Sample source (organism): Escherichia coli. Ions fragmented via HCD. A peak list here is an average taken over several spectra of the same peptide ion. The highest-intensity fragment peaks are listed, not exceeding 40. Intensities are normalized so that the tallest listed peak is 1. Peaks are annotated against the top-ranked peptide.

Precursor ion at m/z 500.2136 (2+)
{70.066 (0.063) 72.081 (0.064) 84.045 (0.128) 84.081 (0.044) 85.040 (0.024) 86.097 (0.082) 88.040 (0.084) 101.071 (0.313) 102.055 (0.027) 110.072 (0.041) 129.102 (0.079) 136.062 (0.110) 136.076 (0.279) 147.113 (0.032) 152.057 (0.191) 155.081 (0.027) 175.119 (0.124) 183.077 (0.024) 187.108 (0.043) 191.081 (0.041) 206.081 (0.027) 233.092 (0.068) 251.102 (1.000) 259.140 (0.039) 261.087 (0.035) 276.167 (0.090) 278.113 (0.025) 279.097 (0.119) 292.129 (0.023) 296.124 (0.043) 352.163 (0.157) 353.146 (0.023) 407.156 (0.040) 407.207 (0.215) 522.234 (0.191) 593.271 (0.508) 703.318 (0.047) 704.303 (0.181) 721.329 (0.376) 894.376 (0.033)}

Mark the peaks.
175.119 -> y1 +R, 276.167 -> y2 +T, 407.207 -> y3 +M, 522.234 -> y4 +D, 593.271 -> y5 +A, 721.329 -> y6 +Q, 279.097 -> b2 +DY, 407.156 -> b3 +Q, 259.140 -> y2-NH3, 703.318 -> y6-H2O, 704.303 -> y6-NH3, 352.163 -> y6-H2O++, 261.087 -> b2-H2O, 88.040 -> a1, 251.102 -> a2, 233.092 -> internal MT, 292.129 -> internal YQ, 84.045 -> imm Q-NH3, 101.071 -> imm Q, 136.076 -> imm Y

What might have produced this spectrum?
#1 DYQADMTR (near certain, 99%)

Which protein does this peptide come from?
Uncharacterized protein YgeY (ygeY, P65807), residues 16 to 23.

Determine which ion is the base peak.
That's a2 at m/z 251.102, in other words the first 2 residues (DY), charge 1+, minus CO.

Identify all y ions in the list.
y1, y2, y3, y4, y5 and y6.

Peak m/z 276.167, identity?
Identity of m/z 276.167: y2 - the last 2 residues (TR), charge 1+.